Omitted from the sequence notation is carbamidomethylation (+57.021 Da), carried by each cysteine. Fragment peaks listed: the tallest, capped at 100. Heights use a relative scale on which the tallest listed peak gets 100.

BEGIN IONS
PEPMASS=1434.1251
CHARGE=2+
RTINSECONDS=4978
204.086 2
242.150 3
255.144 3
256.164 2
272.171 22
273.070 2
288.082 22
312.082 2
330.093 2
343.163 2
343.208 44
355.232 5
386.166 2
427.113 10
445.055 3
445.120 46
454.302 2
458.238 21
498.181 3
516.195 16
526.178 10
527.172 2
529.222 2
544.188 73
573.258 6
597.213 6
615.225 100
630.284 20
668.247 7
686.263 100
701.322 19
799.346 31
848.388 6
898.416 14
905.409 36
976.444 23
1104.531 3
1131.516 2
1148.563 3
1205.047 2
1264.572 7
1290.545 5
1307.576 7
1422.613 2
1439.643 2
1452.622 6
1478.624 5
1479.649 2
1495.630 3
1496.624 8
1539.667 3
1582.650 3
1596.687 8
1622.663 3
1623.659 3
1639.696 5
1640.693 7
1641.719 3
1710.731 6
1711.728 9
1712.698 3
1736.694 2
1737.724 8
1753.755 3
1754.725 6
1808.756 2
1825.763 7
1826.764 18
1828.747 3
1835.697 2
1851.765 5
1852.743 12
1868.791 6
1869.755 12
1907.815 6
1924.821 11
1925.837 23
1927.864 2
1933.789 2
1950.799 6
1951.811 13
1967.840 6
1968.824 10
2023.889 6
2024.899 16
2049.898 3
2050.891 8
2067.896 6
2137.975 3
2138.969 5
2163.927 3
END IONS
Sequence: DDSDVQALVVDNGSGMCKAGFAGDDAPR
Match probability: 0.90
Next best: none found
Formula: C116H183N35O46S2
Calculated monoisotopic mass: 2866.2498 Da
Intensity explained: 32%
Cleavages seen: 18 of 27
Precursor neutral mass: 2866.236 Da
Marked peaks: {"272.171": "y2", "343.208": "y3", "458.238": "y4", "573.258": "y5", "630.284": "y6", "701.322": "y7", "848.388": "y8", "905.409": "y9", "976.444": "y10", "1104.531": "y11", "1264.572": "y12", "1452.622": "y14", "1539.667": "y15", "1596.687": "y16", "1710.731": "y17", "1825.763": "y18", "1924.821": "y19", "2023.889": "y20", "255.144": "y2-17", "1907.815": "y19-17", "288.082": "internal GDD", "343.163": "internal DVQ", "386.166": "internal VDNG", "1711.728": "y17+i", "1925.837": "y19+i"}

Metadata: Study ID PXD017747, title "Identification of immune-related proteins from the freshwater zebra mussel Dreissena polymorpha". Species sampled: Dreissena polymorpha. Proteolytic enzyme: trypsin. Instrument for these spectra: Q Exactive HF.